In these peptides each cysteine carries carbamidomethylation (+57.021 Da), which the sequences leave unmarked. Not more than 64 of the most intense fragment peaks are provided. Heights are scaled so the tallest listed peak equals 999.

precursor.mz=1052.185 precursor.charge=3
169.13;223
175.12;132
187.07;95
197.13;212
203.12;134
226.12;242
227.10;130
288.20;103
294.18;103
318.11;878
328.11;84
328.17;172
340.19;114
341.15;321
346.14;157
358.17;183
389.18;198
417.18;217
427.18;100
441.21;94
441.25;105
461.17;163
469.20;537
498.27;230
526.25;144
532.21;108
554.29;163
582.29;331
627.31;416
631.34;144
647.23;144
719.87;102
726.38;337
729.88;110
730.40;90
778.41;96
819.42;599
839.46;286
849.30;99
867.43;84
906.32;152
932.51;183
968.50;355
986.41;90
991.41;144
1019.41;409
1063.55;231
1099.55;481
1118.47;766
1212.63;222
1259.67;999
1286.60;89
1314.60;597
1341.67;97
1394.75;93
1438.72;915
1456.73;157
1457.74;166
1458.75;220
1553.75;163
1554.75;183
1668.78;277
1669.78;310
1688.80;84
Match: IYCDHCGIVPVPQDQLPVMLPDDVVFK, 90%
Formula: C142H220N34O41S3 | Bonds covered: 11 of 26 | Precursor neutral mass: 3153.533 Da
Ions assigned: 294.18 -> y2 | 197.13 -> y3++ | 819.42 -> y7 | 932.51 -> y8 | 1063.55 -> y9 | 1259.67 -> y11 | 849.30 -> b6 | 906.32 -> b7 | 1019.41 -> b8 | 1118.47 -> b9 | 1314.60 -> b11 | 991.41 -> a8 | 1286.60 -> a11 | 328.11 -> internal PDD | 328.17 -> internal PVM | 341.15 -> internal PQD | 427.18 -> internal PDDV | 441.25 -> internal LPVM | 469.20 -> internal PQDQ | 526.25 -> internal PDDVV | 582.29 -> internal PQDQL

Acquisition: The digesting enzyme was trypsin. Measured on Orbitrap Exploris 480 (HCD).